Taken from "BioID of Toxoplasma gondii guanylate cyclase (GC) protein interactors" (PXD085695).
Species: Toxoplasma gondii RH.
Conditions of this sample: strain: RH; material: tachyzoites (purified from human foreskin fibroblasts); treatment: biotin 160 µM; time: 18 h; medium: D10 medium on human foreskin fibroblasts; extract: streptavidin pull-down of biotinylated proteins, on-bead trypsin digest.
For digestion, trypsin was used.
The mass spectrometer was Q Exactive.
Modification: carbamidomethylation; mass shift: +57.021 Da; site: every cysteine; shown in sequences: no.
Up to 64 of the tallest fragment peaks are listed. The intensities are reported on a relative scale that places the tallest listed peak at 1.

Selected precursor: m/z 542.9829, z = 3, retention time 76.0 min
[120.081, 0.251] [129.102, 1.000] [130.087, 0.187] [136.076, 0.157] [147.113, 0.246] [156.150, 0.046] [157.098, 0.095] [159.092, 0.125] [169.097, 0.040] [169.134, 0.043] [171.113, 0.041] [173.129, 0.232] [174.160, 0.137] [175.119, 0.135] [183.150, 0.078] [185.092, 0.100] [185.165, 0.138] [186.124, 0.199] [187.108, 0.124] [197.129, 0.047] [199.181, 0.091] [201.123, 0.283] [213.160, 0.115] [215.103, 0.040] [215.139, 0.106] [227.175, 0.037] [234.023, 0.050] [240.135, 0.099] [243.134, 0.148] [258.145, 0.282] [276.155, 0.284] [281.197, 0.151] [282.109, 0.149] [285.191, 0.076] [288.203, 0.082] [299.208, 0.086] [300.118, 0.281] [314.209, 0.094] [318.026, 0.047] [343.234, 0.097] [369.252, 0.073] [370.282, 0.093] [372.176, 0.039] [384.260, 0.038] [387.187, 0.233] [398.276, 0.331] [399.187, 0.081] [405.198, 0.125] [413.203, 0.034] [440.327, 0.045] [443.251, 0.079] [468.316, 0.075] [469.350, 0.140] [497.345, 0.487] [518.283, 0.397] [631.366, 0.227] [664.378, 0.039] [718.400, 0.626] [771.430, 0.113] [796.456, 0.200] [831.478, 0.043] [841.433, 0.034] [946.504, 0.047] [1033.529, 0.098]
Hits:
1) GKLVVPSDISLLEEK - 99%
Mods: none
Theoretical neutral mass: 1625.9240 Da
Intensity explained: 79%
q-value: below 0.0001
Explained peaks: y1-H2O 129.10, y1-NH3 130.09, y1 147.11, internal PS-CO 157.10, b2-NH3 169.10, internal VP-CO 169.13, internal IS-CO 173.13, internal PS 185.09, internal LV-CO 185.17, b2 186.12, internal VP 197.13, internal LL-CO 199.18, internal IS 201.12, internal LV 213.16, internal LE-CO 215.14, internal LL 227.18, internal LE 243.13, y2-H2O 258.15, y2 276.16, b3-H2O 281.20, internal PSD-H2O 282.11, b3 299.21, internal PSD 300.12, internal ISL 314.21, a4 370.28, internal LEE 372.18, y3-H2O 387.19, b4 398.28, internal VPSD 399.19, y3 405.20, internal PSDI 413.20, internal KLVV 440.33, internal SLLE 443.25, a5 469.35, b5 497.35, y4 518.28, y5 631.37, y6 718.40, b8 796.46, y7 831.48, y8 946.50